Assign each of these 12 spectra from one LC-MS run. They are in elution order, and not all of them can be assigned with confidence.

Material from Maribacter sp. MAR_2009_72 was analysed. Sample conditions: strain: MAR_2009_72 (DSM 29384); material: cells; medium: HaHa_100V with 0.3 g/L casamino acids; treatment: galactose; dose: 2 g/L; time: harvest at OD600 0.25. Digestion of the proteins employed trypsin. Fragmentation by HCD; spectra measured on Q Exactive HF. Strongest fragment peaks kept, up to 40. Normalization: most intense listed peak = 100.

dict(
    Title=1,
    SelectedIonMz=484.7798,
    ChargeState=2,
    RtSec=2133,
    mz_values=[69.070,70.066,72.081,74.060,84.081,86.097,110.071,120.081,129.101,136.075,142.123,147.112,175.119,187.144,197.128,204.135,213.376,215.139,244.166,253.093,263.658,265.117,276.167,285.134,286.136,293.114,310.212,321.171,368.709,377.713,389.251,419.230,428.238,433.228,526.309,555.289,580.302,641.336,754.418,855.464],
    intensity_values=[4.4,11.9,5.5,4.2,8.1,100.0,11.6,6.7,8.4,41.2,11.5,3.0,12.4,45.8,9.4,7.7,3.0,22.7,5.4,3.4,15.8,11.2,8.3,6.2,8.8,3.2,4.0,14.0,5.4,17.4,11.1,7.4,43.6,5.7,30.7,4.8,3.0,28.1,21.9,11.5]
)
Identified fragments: 175.119 y1 +R | 276.167 y2 +T | 389.251 y3 +I | 526.309 y4 +H | 263.658 y4²⁺ | 641.336 y5 +D | 321.171 y5²⁺ | 754.418 y6 +L | 377.713 y6²⁺ | 855.464 y7 +T | 428.238 y7²⁺ | 215.139 b2 +IT | 580.302 b5 +LDH | 368.709 y6-H2O²⁺ | 419.230 y7-H2O²⁺ | 197.128 b2-H2O | 310.212 b3-H2O | 187.144 a2 | 253.093 internal-DH | 74.060 T immonium | 86.097 L/I immonium | 110.071 H immonium
Best match: ITLDHITR 0.99
Precursor error: -0.0 ppm | Order taken from the database: none

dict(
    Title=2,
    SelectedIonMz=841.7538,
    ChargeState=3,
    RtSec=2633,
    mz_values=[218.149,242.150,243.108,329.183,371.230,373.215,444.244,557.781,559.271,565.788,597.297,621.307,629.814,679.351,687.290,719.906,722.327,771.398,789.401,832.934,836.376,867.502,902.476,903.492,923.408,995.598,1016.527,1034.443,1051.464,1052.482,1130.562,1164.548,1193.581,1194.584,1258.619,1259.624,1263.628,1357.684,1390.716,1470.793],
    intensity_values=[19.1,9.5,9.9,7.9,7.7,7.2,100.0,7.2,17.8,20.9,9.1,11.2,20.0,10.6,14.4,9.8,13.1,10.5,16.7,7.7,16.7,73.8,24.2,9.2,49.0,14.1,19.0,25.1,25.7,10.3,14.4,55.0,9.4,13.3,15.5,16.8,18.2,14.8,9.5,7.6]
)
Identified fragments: 218.149 y2 +AK | 444.244 y4 +PE | 559.271 y5 +D | 722.327 y6 +Y | 836.376 y7 +N | 923.408 y8 +S | 1051.464 y9 +Q | 1164.548 y10 +L | 1263.628 y11 +V | 371.230 b3 +KLE | 789.401 b7 | 902.476 b8 +L | 1016.527 b9 +N | 1130.562 b10 +N | 565.788 b10²⁺ | 1258.619 b11 +Q | 629.814 b11²⁺ | 1357.684 b12 +V | 679.351 b12²⁺ | 1470.793 b13 +L | 329.183 y3-H2O | 1034.443 y9-NH3 | 771.398 b7-H2O | 621.307 b11-NH3²⁺ | 242.150 internal-LQ | 243.108 internal-NQ | 1259.624 b11+i
Best match: KLEESTTLNNQVLQSNYDPEAK with an M+2 precursor 0.99
Order taken from the database: K1-E3, E4-T7, P19-E20, A21-K22

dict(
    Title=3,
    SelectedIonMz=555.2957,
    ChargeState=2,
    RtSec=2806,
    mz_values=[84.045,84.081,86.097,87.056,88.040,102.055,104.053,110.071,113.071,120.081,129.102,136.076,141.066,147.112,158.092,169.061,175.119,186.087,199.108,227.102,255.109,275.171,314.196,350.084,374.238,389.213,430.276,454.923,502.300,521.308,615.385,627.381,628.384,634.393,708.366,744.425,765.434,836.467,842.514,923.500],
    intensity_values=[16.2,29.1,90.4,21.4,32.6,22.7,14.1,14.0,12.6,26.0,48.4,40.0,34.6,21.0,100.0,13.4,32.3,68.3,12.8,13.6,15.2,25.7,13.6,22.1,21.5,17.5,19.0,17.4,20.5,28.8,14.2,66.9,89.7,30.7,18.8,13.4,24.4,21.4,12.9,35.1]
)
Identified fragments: 147.112 y1 +K | 275.171 y3 +GA | 374.238 y4 +V | 521.308 y5 +F | 634.393 y6 +L | 765.434 y7 +M | 836.467 y8 +A | 923.500 y9 +S | 186.087 b2 +NA | 129.102 y1-H2O | 169.061 b2-NH3 | 255.109 b3-H2O | 87.056 a1 | 158.092 a2 | 84.081 K-NH3 immonium | 86.097 L/I immonium | 104.053 M immonium | 120.081 F immonium
Best match: NASAMLFVGAK with an M+1 precursor 0.99
Order taken from the database: N1-A2, G9-A10

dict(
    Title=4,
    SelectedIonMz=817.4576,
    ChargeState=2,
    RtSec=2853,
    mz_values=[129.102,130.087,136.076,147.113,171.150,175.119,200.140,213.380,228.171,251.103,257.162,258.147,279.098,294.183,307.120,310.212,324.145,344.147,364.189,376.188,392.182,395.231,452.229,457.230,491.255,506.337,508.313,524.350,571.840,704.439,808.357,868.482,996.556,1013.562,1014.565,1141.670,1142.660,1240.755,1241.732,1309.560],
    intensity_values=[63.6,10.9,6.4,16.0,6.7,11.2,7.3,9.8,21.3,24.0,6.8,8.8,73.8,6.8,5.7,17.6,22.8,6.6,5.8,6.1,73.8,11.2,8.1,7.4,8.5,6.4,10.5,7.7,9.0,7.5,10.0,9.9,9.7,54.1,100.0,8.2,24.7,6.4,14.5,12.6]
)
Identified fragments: 147.113 y1 +K | 1013.562 y9 | 279.098 b2 +DY | 392.182 b3 +I | 491.255 b4 +V | 129.102 y1-H2O | 130.087 y1-NH3 | 257.162 y2-H2O | 258.147 y2-NH3 | 251.103 a2 | 364.189 a3 | 136.076 Y immonium | 1014.565 y9+i
Best match: DYIVKPLTENALQK with an M+2 precursor 0.90
Order taken from the database: D1-Y2, P6-Q13

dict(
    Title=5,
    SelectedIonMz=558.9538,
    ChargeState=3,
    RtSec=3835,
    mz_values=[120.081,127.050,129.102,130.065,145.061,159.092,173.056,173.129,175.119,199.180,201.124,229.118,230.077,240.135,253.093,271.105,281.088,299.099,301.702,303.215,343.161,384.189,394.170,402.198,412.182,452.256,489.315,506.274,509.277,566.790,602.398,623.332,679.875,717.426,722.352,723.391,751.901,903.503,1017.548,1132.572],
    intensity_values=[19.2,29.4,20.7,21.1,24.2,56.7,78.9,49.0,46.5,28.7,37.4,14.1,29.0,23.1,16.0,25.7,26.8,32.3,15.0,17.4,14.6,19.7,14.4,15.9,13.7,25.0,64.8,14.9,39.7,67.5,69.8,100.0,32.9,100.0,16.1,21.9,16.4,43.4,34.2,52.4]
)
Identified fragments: 175.119 y1 +R | 303.215 y2 +K | 489.315 y4 +SV | 602.398 y5 +L | 301.702 y5²⁺ | 717.426 y6 +D | 903.503 y7 +W | 452.256 y7²⁺ | 1017.548 y8 +N | 509.277 y8²⁺ | 1132.572 y9 +D | 566.790 y9²⁺ | 623.332 y10²⁺ +L | 679.875 y11²⁺ +L | 723.391 y12²⁺ +S | 751.901 y13²⁺ +G | 173.056 b2 +GN(+0.98) | 230.077 b3 +G | 299.099 b4-H2O | 412.182 b5-H2O | 145.061 a2 | 173.129 internal-SL-CO | 201.124 internal-SL | 229.118 internal-LD | 343.161 internal-LDN | 159.092 W immonium
Best match: GN(+0.98)GSLLDNWDLSVKR 0.95
Precursor error: +1.4 ppm | Order taken from the database: G1-N2, S12-V13

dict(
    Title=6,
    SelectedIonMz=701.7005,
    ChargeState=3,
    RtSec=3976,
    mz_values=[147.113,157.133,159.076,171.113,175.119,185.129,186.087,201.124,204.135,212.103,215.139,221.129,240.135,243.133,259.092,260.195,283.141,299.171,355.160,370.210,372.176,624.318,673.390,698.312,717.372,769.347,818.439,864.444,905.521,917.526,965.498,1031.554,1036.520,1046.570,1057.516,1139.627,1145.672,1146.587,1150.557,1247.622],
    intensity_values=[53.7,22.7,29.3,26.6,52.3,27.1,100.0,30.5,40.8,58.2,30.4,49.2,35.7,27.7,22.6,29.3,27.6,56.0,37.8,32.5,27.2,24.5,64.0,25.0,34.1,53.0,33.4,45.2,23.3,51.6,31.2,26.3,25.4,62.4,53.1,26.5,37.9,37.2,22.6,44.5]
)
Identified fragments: 147.113 y1 +K | 260.195 y2 +L | 717.372 y6 | 864.444 y7 +F | 965.498 y8 +T | 1036.520 y9 +A | 1150.557 y10 +N | 1247.622 y11 +P | 624.318 y11²⁺ | 186.087 b2 +AN | 299.171 b3 +I | 370.210 b4 +A | 283.141 internal-PNA | 372.176 internal-IQ(+0.98)E
Best match: ANIAIQ(+0.98)ELPNATFDDQVLK with an M+2 precursor 0.75; else ANIAIQELPNATFDDQVLK with an M+3 precursor 0.15

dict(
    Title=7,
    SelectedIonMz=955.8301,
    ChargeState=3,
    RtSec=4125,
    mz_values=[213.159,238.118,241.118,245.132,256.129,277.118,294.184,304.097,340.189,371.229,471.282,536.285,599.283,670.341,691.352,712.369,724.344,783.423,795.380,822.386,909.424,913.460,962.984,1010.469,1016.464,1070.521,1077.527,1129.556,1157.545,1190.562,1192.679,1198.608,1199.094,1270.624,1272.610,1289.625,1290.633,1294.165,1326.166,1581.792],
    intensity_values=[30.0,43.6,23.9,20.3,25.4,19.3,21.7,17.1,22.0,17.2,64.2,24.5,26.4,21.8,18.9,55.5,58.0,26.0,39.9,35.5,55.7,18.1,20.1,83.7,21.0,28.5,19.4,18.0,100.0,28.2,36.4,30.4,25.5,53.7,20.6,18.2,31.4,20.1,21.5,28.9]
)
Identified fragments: 294.184 y2 +FK | 536.285 y4 +NQ | 724.344 y6 +GM | 795.380 y7 +A | 909.424 y8 +N | 1010.469 y9 +T | 1157.545 y10 +F | 1270.624 y11 +L | 1581.792 y14 +PTL | 1198.608 y21²⁺ | 1326.166 y24²⁺ +PSA | 213.159 b2 +IV | 712.369 b7 | 1294.165 y24-CH4SO²⁺ | 238.118 internal-PSA-H2O | 256.129 internal-PSA | 599.283 internal-PSAPM(+15.99)V
Best match: IVPSAPM(+15.99)VIKDDPTLLFTNAGMNQFK with an M+2 precursor 0.90
Order taken from the database: I1-V2, P3-A5, P6-M7, V8-D12, P13-L15, G21-M22, N23-Q24, F25-K26

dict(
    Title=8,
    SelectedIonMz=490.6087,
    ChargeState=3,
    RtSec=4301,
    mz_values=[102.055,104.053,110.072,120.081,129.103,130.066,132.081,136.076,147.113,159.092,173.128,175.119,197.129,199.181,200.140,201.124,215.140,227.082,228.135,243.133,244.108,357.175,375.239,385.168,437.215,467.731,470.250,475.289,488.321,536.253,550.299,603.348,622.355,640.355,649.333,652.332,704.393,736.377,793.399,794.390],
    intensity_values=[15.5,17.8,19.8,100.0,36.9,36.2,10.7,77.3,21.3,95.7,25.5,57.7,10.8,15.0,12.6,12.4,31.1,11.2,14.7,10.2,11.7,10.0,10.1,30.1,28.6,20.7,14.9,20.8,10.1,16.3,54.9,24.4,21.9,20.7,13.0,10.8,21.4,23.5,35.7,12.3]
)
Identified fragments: 147.113 y1 +K | 475.289 y5 | 622.355 y6 +F | 129.103 y1-H2O | 199.181 a2 | 228.135 internal-AGV | 357.175 internal-NLE | 102.055 E immonium | 120.081 F immonium | 136.076 Y immonium
Best match: LLNLETYFTAGVK with an M+1 precursor 0.65

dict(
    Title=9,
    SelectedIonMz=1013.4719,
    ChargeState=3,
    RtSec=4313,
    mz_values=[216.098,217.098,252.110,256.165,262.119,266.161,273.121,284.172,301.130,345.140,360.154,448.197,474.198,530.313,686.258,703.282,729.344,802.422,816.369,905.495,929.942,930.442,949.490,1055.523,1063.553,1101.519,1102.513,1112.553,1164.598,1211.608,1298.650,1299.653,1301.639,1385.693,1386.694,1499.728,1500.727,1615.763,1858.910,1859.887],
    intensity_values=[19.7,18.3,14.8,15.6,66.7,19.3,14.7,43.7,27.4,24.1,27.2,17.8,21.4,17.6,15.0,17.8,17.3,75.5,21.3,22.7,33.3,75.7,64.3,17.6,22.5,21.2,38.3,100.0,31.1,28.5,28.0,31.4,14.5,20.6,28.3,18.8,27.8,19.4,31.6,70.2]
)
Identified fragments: 284.172 y2 +HK | 530.313 y4 +FV | 802.422 y7 +GSQ | 949.490 y8 +F | 1112.553 y9 +Y | 262.119 b2 +FN | 448.197 b3 +W | 266.161 y2-H2O | 703.282 b6-NH3 | 816.369 b7-NH3 | 273.121 internal-NSA | 360.154 internal-DPF
Best match: FNWNSAISQDPFDN(+0.98)STVYFGSQFVHK with an M+2 precursor 0.35; else FNWNSAISQDPFDNSTVYFGSQFVHK with an M+3 precursor 0.25; else FNWN(+0.98)SAISQDPFDNSTVYFGSQFVHK with an M+2 precursor 0.15; else FNWNSAISQ(+0.98)DPFDNSTVYFGSQFVHK with an M+2 precursor 0.10

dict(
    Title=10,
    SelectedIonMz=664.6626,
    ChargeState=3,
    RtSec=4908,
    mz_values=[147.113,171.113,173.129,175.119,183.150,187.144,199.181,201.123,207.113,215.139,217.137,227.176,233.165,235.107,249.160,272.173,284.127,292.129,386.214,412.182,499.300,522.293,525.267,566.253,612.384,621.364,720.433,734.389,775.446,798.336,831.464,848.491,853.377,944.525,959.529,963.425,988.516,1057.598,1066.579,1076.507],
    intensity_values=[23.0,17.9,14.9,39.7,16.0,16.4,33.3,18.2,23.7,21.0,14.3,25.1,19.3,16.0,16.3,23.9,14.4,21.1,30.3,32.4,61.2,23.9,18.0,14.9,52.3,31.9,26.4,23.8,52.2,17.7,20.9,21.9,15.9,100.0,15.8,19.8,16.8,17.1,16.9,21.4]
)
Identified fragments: 147.113 y1 +K | 522.293 y4 +DFL | 621.364 y5 +V | 720.433 y6 +V | 848.491 y7 +Q | 853.377 b8 | 831.464 y7-NH3 | 959.529 y8-NH3
Best match: FGFTGDQ(+0.98)VYQQVVDFLK 0.85
Precursor error: -0.8 ppm | Order taken from the database: F1-V8, Y9-Q10, D14-L16

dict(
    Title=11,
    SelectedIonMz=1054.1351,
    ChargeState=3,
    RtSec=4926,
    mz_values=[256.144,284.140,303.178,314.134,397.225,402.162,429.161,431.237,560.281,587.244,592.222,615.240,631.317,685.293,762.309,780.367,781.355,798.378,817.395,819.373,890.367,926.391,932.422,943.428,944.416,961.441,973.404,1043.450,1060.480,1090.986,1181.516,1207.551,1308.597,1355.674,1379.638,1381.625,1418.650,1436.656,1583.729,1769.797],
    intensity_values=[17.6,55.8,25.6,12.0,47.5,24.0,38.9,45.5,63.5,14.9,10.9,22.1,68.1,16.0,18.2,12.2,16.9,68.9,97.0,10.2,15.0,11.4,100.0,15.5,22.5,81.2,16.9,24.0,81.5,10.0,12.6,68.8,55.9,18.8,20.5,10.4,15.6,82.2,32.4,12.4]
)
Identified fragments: 303.178 y2 +QR | 431.237 y3 +Q | 560.281 y4 +E | 631.317 y5 +A | 817.395 y6 +W | 932.422 y7 +D | 1060.480 y8 +Q | 1207.551 y9 +F | 1308.597 y10 +T | 1379.638 y11 +A | 1436.656 y12 +G | 1583.729 y13 +F | 1769.797 y14 +W | 402.162 b4 | 685.293 b6 +PW | 798.378 b7 +L | 961.441 b8 +Y | 1043.450 y8-NH3 | 1418.650 y12-H2O | 780.367 b7-H2O | 781.355 b7-NH3 | 943.428 b8-H2O | 944.416 b8-NH3 | 256.144 internal-PW-CO | 284.140 internal-PW | 314.134 internal-PDT | 397.225 internal-PWL | 429.161 internal-PDTD | 615.240 internal-PDTDW | 762.309 internal-PDTDWF
Best match: TNADPWLYPDTDWFGATFQDWAEQQR with an M+2 precursor 0.99
Order taken from the database: T1-D4, P5-W6, P9-D12, Q25-R26

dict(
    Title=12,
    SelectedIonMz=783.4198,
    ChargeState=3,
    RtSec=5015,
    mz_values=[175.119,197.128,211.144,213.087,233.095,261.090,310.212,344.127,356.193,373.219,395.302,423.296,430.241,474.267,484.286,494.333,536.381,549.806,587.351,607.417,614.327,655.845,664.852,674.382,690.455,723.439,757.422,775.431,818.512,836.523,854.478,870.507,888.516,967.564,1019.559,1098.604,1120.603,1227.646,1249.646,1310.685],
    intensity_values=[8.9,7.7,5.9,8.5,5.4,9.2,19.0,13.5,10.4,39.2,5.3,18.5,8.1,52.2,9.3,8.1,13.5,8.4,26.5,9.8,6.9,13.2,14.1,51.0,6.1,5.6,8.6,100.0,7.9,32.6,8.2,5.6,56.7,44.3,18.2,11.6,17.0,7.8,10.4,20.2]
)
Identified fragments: 175.119 y1 +R | 373.219 y3 +PT | 474.267 y4 +T | 587.351 y5 +L | 674.382 y6 +S | 775.431 y7 +T | 888.516 y8 +I | 1019.559 y9 +M | 1120.603 y10 +T | 1249.646 y11 +E | 211.144 b2 +IP | 310.212 b3 +V | 423.296 b4 +I | 536.381 b5 +I | 607.417 b6 +A | 836.523 b8 +TQ | 967.564 b9 +M | 1098.604 b10 +M | 1227.646 b11 +E | 356.193 y3-NH3 | 757.422 y7-H2O | 870.507 y8-H2O | 690.455 b7-H2O | 818.512 b8-H2O | 1310.685 b12-H2O | 395.302 a4 | 197.128 internal-PV | 233.095 internal-TM | 261.090 internal-ME | 494.333 internal-PVIIA
Best match: IPVIIATQMMETMITSLTPTR with an M+1 precursor 0.98
Order taken from the database: I1-P2, T7-Q8, P19-T20